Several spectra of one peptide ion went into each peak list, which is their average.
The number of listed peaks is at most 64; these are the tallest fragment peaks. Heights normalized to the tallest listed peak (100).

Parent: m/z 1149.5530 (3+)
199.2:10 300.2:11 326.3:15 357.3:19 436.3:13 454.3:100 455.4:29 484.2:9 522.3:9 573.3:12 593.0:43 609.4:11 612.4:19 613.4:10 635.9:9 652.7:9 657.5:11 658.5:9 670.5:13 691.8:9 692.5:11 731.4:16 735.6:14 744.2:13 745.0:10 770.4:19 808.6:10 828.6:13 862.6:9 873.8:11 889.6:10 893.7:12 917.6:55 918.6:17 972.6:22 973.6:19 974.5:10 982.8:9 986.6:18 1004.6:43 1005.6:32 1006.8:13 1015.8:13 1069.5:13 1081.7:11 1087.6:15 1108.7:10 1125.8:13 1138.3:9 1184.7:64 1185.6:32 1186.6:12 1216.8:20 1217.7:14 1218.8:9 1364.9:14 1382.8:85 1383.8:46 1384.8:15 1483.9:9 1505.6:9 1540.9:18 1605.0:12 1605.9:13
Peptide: LEREELFSPDSTTVSSQGTPTPDGSTDSAPPLK 99%
Formula: C146H232N38O58; Calculated mass: 3445.6373 Da; Bond coverage: 17 of 32; Residues the ladder does not order: L1-E5, P9-D10, S11-V14, S15-Q17, G24-S25, T26-D27, S28-A29, P31-K33
Ions assigned:
199.2 10 ?
300.2 11 ?
326.3 15 ?
357.3 19 y(3)
436.3 13 y(4)-H2O
454.3 100 y(4)
455.4 29 y(4) isotope
484.2 9 ?
522.3 9 ?
573.3 12 ?
593.0 43 y(12)^2+
609.4 11 ?
612.4 19 y(6)
613.4 10 y(6) isotope
635.9 9 ?
652.7 9 ?
657.5 11 b(5)
658.5 9 ?
670.5 13 ?
691.8 9 ?
692.5 11 ?
731.4 16 ?
735.6 14 ?
744.2 13 ?
745.0 10 ?
770.4 19 b(6)
808.6 10 ?
828.6 13 y(8)
862.6 9 ?
873.8 11 ?
889.6 10 ?
893.7 12 ?
917.6 55 b(7)
918.6 17 b(7) isotope
972.6 22 y(10)
973.6 19 ?
974.5 10 ?
982.8 9 b(18)^2+
986.6 18 b(8)-H2O
1004.6 43 b(8)
1005.6 32 b(8) isotope
1006.8 13 ?
1015.8 13 ?
1069.5 13 ?
1081.7 11 b(20)^2+
1087.6 15 y(11)
1108.7 10 ?
1125.8 13 ?
1138.3 9 ?
1184.7 64 y(12)
1185.6 32 y(12) isotope
1186.6 12 ?
1216.8 20 b(10)
1217.7 14 b(10) isotope
1218.8 9 ?
1364.9 14 ?
1382.8 85 y(14)
1383.8 46 y(14) isotope
1384.8 15 ?
1483.9 9 y(15)
1505.6 9 ?
1540.9 18 y(16)
1605.0 12 b(14)
1605.9 13 b(14) isotope

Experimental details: Source species: Zea mays. Frag. method: HCD. The fragment scans are low resolution (about ±0.5 m/z).